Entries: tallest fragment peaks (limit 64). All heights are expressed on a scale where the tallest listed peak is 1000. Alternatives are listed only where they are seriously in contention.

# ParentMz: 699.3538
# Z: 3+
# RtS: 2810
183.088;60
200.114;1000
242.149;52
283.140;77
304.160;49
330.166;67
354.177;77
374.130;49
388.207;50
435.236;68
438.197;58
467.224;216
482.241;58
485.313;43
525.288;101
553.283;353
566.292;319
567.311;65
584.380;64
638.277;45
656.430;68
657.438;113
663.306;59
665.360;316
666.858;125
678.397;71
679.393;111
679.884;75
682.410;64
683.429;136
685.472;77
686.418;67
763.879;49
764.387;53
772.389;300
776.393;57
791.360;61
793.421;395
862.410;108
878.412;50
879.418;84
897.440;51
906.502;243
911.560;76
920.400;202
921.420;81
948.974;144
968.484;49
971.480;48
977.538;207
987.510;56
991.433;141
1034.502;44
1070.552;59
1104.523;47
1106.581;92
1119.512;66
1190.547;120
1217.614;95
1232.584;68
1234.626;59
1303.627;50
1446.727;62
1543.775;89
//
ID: (+43.01)-RPGQAPPDQEALQVVYER (0.99)
Calculated monoisotopic mass: 2095.0447 Da | Share of listed intensity explained: 67% | Bond coverage: 13 of 17
Peak annotations: 200.114 b1, 242.149 internal-LQ, 283.140 internal-PGQ, 304.160 y2, 354.177 internal-PGQA, 388.207 y6-H2O++, 438.197 internal-PPDQ, 467.224 y3, 482.241 b4, 525.288 a5, 553.283 b5, 566.292 y4, 638.277 internal-PPDQEA, 665.360 y5, 763.879 y13-NH3++, 764.387 y13-NH3++ iso1, 772.389 y13++, 776.393 y6-NH3, 793.421 y6, 862.410 b8, 906.502 y7, 948.974 y17++, 977.538 y8, 1106.581 y9, 1119.512 b10, 1190.547 b11, 1217.614 y10-NH3, 1234.626 y10, 1303.627 b12, 1446.727 y12, 1543.775 y13

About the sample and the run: The analysed material came from Homo sapiens. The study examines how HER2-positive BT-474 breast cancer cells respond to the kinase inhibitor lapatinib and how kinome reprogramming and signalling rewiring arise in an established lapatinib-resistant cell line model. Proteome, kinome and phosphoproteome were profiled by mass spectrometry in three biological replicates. Sample details: strain: BT-474; material: cultured breast cancer cells; extract: full proteome, hydrophilic strong anion exchange fractionation; fraction: 9. The peptides result from digestion with trypsin. The fragmentation method was HCD.